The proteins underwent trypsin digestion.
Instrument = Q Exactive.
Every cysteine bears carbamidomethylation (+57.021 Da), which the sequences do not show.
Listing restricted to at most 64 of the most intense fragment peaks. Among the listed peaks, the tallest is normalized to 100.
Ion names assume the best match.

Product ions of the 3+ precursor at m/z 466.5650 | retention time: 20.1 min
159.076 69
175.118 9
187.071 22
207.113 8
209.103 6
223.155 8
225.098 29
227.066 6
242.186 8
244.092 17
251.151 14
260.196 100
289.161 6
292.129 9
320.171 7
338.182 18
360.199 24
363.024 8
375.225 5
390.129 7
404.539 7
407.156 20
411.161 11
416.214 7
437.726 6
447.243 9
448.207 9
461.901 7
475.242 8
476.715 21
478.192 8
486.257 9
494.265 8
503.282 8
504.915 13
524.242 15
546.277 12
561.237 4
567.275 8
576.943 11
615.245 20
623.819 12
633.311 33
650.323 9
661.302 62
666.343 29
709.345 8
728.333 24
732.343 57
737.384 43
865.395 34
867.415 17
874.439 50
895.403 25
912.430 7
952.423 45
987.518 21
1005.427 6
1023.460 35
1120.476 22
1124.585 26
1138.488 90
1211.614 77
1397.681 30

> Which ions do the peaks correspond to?
260.196 = y2, 375.225 = y3, 503.282 = y4, 666.343 = y5, 737.384 = y6, 874.439 = y7, 437.726 = y7 2+, 987.518 = y8, 494.265 = y8 2+, 1124.585 = y9, 1211.614 = y10, 187.071 = b2, 411.161 = b4, 524.242 = b5, 661.302 = b6, 732.343 = b7, 895.403 = b8, 448.207 = b8 2+, 1023.460 = b9, 1138.488 = b10, 242.186 = y2-H2O, 486.257 = y4-NH3, 633.311 = y11-NH3 2+, 1120.476 = b10-H2O, 561.237 = b10-NH3 2+, 159.076 = a2, 1397.681 = p, 209.103 = HA internal, 223.155 = HL-CO internal, 225.098 = SH internal, 244.092 = QD internal, 251.151 = HL internal, 292.129 = YQ internal, 320.171 = SHL-H2O internal, 338.182 = SHL internal, 407.156 = YQD internal, 475.242 = SHLH internal, 478.192 = AYQD internal

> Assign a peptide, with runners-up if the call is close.
DASHLHAYQDIK, probability 99%

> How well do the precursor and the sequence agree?
The calculated m/z comes out at 466.5651, for an error of -0.3 ppm.